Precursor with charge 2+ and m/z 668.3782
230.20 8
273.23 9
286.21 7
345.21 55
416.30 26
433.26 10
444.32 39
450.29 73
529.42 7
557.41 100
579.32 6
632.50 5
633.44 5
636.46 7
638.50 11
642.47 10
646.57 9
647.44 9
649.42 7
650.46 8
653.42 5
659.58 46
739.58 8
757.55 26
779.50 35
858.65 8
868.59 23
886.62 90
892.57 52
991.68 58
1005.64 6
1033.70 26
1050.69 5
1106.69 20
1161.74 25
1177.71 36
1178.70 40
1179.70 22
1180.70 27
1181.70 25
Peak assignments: y3 +FQR = 450.29; y4 +E = 579.32; y6 +IS = 779.50; y7 +L = 892.57; y8 +V = 991.68; b1 +[+229.1629]-D = 345.21; b2 +V = 444.32; b3 +L = 557.41; b5 +IS = 757.55; b6 +E = 886.62; b7 +F = 1033.70; b8 +Q = 1161.74; y2-NH3 = 286.21; y3-NH3 = 433.26; y5-NH3 = 649.42; b4-NH3 = 653.42; b5-H2O = 739.58; b6-H2O = 868.59; a2 = 416.30; a3 = 529.42; a4 = 642.47; a7 = 1005.64; precursor-H2O 2+ = 659.58
ID: [+229.1629]-DVLISEFQR (prob. 99%)
Elemental formula: C57[13C]4H99N14[15N]O18; Calculated mass: 1334.7397 Da; Error: +1.6 ppm; Cleavages seen: 7 of 8; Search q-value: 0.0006; Source protein: Protein ILRUN (ILRUN, Q9H6K1); Protein positions: 25-33

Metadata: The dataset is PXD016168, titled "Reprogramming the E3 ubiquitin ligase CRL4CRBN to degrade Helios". Taxonomy: Homo sapiens. The digest was prepared with trypsin. Acquired on Orbitrap Fusion Lumos with CID. Expect fragment mass errors of up to 0.5 m/z.